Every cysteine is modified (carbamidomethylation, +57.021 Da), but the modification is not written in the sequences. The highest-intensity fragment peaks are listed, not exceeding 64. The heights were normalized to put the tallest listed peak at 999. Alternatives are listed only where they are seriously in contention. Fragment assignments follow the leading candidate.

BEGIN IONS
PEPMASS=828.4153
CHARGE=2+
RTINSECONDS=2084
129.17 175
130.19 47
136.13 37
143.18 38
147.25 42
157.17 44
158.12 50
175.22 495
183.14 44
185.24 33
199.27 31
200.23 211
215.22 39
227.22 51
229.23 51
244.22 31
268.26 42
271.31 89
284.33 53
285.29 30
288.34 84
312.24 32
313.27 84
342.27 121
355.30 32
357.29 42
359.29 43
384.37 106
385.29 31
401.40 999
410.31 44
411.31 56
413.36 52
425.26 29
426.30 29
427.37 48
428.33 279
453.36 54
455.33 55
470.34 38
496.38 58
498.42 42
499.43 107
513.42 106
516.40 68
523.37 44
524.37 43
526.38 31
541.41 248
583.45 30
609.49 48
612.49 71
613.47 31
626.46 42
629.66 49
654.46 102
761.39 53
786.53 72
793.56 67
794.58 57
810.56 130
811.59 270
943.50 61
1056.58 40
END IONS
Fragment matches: 147.25 (y1), 284.33 (y2), 943.50 (y8), 1056.58 (y9), 401.40 (b4), 129.17 (y1-H2O), 312.24 (b3-H2O), 215.22 (a2)
Top hit: ELSAAQLSENTLDHK - fairly confident
Formula: C69H114N20O27; Calculated monoisotopic mass: 1654.8162 Da; Precursor mass error: -0.1 ppm; Protein: Potassium channel domain-containing protein (A0A913YRU6); Residues: 61-75; Observed mass: 1654.816 Da; Residues whose order the peaks leave open: E1-A4, A5-Q6, S8-D13

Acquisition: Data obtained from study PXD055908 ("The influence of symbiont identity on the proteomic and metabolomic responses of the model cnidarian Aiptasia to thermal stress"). Species of origin: Exaiptasia diaphana. Recorded for this sample: material: host tissue fraction (symbionts removed). Enzymatic digestion was performed using trypsin. Fragmentation was carried out by HCD, with Orbitrap Fusion Lumos as the instrument. Fragment masses are of low resolution, good to about 0.5 m/z.